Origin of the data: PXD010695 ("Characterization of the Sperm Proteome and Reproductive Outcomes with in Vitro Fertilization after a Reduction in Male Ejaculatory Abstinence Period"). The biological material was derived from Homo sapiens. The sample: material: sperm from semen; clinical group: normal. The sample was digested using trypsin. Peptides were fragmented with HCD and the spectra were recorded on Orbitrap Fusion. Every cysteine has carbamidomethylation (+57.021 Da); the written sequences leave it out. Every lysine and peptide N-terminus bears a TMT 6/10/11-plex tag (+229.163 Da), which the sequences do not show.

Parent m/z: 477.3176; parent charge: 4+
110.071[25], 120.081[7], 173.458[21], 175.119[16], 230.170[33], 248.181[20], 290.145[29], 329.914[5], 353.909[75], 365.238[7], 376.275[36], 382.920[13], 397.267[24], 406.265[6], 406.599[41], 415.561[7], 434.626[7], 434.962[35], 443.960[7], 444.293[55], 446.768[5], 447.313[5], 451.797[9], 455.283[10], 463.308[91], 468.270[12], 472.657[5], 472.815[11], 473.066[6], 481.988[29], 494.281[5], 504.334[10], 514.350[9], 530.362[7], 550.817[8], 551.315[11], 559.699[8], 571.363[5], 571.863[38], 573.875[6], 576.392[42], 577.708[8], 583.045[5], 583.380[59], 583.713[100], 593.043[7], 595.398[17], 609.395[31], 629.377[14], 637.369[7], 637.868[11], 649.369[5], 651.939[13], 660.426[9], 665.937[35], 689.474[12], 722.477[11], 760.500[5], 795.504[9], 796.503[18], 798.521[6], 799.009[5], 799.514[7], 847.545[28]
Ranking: {"KKDSALLSK": "99%"}
Modifications: only the fixed ones; Theoretical neutral mass: 1905.2434 Da; Precursor error: -1.1 ppm; Share of listed intensity explained: 46%; Bond coverage: 6 of 8; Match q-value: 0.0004; Protein's organism: Homo sapiens
What each peak is:
| m/z | ion |
|---|---|
| 230.170 | intact tag |
| 353.909 | b3^3+ |
| 376.275 | y1 |
| 382.920 | b4^3+ |
| 406.599 | b5^3+ |
| 444.293 | b6^3+ |
| 463.308 | y2 |
| 472.815 | parent-H2O^4+ |
| 473.066 | parent-NH3^4+ |
| 481.988 | b7^3+ |
| 530.362 | b3^2+ |
| 573.875 | b4^2+ |
| 576.392 | y3 |
| 609.395 | b5^2+ |
| 665.937 | b6^2+ |
| 689.474 | y4 |
| 722.477 | b7^2+ |
| 847.545 | y6 |